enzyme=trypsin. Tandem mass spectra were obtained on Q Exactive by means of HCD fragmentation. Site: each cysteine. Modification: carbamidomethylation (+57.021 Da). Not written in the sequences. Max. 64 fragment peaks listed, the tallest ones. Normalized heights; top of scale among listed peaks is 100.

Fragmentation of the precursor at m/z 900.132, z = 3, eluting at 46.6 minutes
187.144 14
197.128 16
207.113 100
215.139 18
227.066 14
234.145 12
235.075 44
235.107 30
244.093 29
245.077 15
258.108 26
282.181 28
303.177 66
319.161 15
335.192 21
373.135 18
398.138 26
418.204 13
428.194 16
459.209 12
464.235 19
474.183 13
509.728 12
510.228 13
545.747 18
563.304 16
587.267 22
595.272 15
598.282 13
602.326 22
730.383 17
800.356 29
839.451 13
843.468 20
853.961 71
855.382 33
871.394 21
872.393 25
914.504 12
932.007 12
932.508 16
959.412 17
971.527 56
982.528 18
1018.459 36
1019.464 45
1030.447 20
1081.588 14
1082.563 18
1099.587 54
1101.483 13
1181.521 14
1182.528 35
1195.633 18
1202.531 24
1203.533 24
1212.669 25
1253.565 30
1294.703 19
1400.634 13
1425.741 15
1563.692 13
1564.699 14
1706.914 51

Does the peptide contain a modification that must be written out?
No, nothing to report.

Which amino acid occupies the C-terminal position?
K (lysine).

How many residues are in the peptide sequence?
Residues: 25.

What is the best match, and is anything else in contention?
SFQDSGLTGVPALMVNNKYLVETSK
Estimated probability: 0.99

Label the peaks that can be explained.
a2: 207.113
y2: 234.145
b2: 235.107
internal PAL: 282.181
y3: 335.192
y4: 464.235
y5: 563.304
y7: 839.451
y15²⁺: 853.961
y17²⁺: 932.007
y17²⁺ 13C: 932.508
y18²⁺: 982.528
y9: 1081.588
y10: 1195.633
y11: 1294.703
y12: 1425.741
y15: 1706.914
Further peaks fit a co-eluting peptide: LTDEQIQGALQALDQR [z=2] - b2 215.139, y2 303.177, y3 418.204, b4 459.209, b5 587.267, y5 602.326, y6 730.383, y7 843.468, y8 914.504, y9 971.527, y10 1099.587, y11 1212.669